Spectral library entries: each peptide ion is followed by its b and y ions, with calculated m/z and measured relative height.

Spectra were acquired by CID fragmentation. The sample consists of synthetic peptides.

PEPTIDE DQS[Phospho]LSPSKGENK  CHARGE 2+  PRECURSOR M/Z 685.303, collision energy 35
244.09 9 b2
261.16 13 y2
390.20 2 y3
411.09 3 b3
423.72 3 y8^2
447.22 24 y4
462.20 1 b8^2
480.26 2 y9^2
524.18 5 b4
563.76 18 y10^2
575.31 6 y5
611.21 16 b5
612.25 6 b11^2
627.79 100 y11^2
662.35 6 y6
759.40 49 y7
795.29 1 b7
846.43 48 y8
923.39 4 b8
959.52 22 y9
980.41 2 b9
1109.45 11 b10
1126.51 5 y10
1223.49 3 b11

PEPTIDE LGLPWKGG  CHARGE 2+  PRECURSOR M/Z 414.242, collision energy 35
171.11 5 b2
261.16 1 y3
272.65 7 y5^2
284.20 33 b3
329.19 20 y6^2
376.73 2 b7^2
381.25 1 b4
447.24 2 y4
544.29 100 y5
657.37 4 y6
695.42 1 b6
714.39 4 y7

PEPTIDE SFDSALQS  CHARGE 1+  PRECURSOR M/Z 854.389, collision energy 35
347.19 6 y3
350.13 4 b3
418.23 3 y4
437.17 2 b4
505.26 3 y5
508.20 23 b5
620.29 8 y6
621.29 76 b6
749.35 100 b7

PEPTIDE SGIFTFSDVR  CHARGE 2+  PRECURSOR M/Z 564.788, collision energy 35
175.12 4 y1
258.14 27 b3
274.19 27 y2
389.21 13 y3
405.21 17 b4
436.22 10 y7^2
476.25 38 y4
492.76 16 y8^2
506.26 25 b5
521.27 8 y9^2
623.31 65 y5
653.33 13 b6
724.36 78 y6
740.36 5 b7
855.39 13 b8
871.43 100 y7
954.46 6 b9

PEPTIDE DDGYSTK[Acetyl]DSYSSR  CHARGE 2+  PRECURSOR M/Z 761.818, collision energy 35
231.06 2 b2
262.15 4 y2
288.08 10 b3
349.18 25 y3
357.66 3 y6^2
405.17 7 b7^2
442.71 2 y7^2
451.15 16 b4
462.68 2 b8^2
493.23 4 y8^2
512.25 20 y4
536.75 6 y9^2
538.18 11 b5
587.73 3 b10^2
599.28 26 y5
618.28 11 y10^2
631.25 1 b11^2
639.23 3 b6
646.79 30 y11^2
674.76 3 b12^2
704.30 5 y12^2
714.31 56 y6
809.33 17 b7
884.41 35 y7
924.36 11 b8
985.46 35 y8
1011.39 11 b9
1072.49 100 y9
1174.45 17 b10
1235.55 1 y10
1261.49 5 b11
1292.58 3 y11
1348.52 4 b12

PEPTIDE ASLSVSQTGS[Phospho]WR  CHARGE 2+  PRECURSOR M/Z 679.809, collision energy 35
272.16 1 b3
359.19 1 b4
361.20 3 y2
451.18 2 y7^2
458.26 4 b5
500.72 4 y8^2
528.20 6 y3
544.23 5 y9^2
545.29 2 b6
585.22 100 y4
600.77 10 y10^2
673.35 1 b7
686.27 2 y5
774.40 3 b8
814.32 3 y6
901.36 24 y7
1000.42 5 y8
1087.46 6 y9
1184.50 1 b11